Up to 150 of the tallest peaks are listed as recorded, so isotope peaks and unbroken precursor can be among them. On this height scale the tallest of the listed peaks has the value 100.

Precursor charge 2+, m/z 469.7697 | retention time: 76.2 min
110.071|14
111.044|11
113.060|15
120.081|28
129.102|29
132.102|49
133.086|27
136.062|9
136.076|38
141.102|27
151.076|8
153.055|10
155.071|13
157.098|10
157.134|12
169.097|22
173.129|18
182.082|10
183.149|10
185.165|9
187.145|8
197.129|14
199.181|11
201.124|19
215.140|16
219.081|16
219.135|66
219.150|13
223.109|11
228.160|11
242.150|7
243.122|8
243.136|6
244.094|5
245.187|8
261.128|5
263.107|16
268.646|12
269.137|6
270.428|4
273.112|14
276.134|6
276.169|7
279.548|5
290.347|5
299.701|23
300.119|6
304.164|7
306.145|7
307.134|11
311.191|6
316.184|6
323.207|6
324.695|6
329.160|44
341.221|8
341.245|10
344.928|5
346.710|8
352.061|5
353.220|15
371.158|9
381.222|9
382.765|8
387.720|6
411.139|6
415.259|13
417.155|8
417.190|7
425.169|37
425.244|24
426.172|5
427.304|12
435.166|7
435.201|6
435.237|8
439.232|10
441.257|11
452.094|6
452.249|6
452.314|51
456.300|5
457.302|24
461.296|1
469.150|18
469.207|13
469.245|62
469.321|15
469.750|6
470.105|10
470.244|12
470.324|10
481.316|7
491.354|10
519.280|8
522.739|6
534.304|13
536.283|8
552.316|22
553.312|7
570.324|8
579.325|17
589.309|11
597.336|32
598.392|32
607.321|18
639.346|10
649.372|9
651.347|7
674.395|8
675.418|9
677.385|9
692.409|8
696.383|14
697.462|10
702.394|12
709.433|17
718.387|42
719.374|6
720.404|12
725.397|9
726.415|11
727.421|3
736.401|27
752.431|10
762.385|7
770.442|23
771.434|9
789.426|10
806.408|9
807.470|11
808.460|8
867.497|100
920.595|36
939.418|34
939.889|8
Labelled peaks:
132.102  y1
219.135  y2
570.324  y5
770.442  y7
867.497  y8
169.097  b2
607.321  b6
304.164  b6²⁺
720.404  b7
201.124  y2-H2O
415.259  y4-H2O
552.316  y5-H2O
752.431  y7-H2O
425.244  y8-H2O²⁺
589.309  b6-H2O
702.394  b7-H2O
789.426  b8-H2O
141.102  a2
579.325  a6
692.409  a7
435.237  int PSLH
439.232  int SLHT
536.283  int PSLHT
649.372  int PSLHTL
110.071  imm. H
Possible sequences:
#1 APSLHTLSL (secure, 99%)
Chemical formula: C42H71N11O13
Mass error: +1.7 ppm
Explained intensity: 27%
Bond coverage: 6 of 8
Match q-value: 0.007
Species: Homo sapiens
Neutral mass: 937.525 Da
Residues the ladder does not order: S3-L4, H5-T6

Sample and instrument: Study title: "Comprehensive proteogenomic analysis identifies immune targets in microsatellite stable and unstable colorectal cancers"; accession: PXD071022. The sample material stems from Homo sapiens. Sample details: material: primary tumor tissue (colon); clinical group: colorectal adenocarcinoma; extract: HLA class I peptides (W6/32 immunoprecipitation). Undigested sample; no protease applied. Spectra from Orbitrap Ascend.